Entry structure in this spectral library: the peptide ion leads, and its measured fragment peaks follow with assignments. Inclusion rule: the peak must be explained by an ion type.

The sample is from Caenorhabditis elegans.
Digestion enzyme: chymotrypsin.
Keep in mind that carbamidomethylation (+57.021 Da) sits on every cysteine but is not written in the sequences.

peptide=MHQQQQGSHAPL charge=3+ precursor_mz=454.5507
229.155 56 y2
269.107 100 b2
282.120 54 internal GSH
296.136 10 internal SHA
300.192 7 y3
318.632 10 b5-NH3++
353.157 61 internal GSHA
394.184 10 internal HQQ
397.166 51 b3
463.205 6 b8++
497.231 12 a4
508.198 18 b4-NH3
513.243 14 internal QQQQ
525.225 53 b4
581.305 12 y6
636.256 5 b5-NH3
653.283 18 b5
907.385 6 b8-H2O
925.392 5 b8
1045.433 7 b9-NH3
Posterior probability: 99%

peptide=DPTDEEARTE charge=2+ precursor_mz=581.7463
171.113 18 internal PT-CO
181.097 6 internal PT-H2O
185.092 54 a2
195.076 9 b2-H2O
199.071 9 internal TD-H2O
199.108 16 internal PT
213.087 32 b2
217.082 10 internal TD
249.108 8 y2
296.124 17 b3-H2O
314.135 21 b3
405.211 9 y3
411.151 6 b4-H2O
476.247 59 y4
587.279 8 y5-H2O
605.290 52 y5
716.323 9 y6-H2O
734.333 67 y6
831.347 8 y7-H2O
849.361 100 y7
932.397 11 y8-H2O
950.409 93 y8
1047.466 9 y9
Posterior probability: 99%

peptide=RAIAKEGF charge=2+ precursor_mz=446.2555
102.055 11 immonium E
120.081 37 immonium F
166.087 71 y1
169.061 7 internal EG-H2O
187.072 13 internal EG
200.140 12 internal AK
200.151 3 a2
205.097 7 y2-H2O
211.119 13 b2-NH3
223.108 50 y2
228.146 7 b2
313.235 19 a3
324.203 8 b3-NH3
334.140 6 y3-H2O
341.230 27 b3
384.272 49 a4
395.241 13 b4-NH3
412.267 100 b4
480.246 6 y4
523.336 22 b5-NH3
540.362 80 b5
551.283 3 y5
641.411 38 a6
651.395 73 b6-H2O
669.406 70 b6
698.432 5 a7
709.400 5 b7-NH3
726.427 40 b7
Posterior probability: 99%

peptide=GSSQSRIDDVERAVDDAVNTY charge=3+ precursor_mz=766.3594
182.081 12 y1
188.103 5 internal SQ-CO
216.098 11 internal SQ
265.119 4 y2-H2O
283.129 11 y2
379.162 11 y3-H2O
831.398 10 b8
892.916 4 b17-NH3++
941.950 2 b18-H2O++
946.426 23 b9
999.465 4 b19-NH3++
1174.538 4 b11
1330.635 5 b12
1401.677 2 b13
1615.774 24 b15
1712.786 5 b16-H2O
1730.799 100 b16
1773.835 3 a17
1801.834 46 b17
1872.908 26 a18
1900.905 20 b18
1986.953 7 a19
2014.947 28 b19
2097.990 2 b20-H2O
Posterior probability: 99%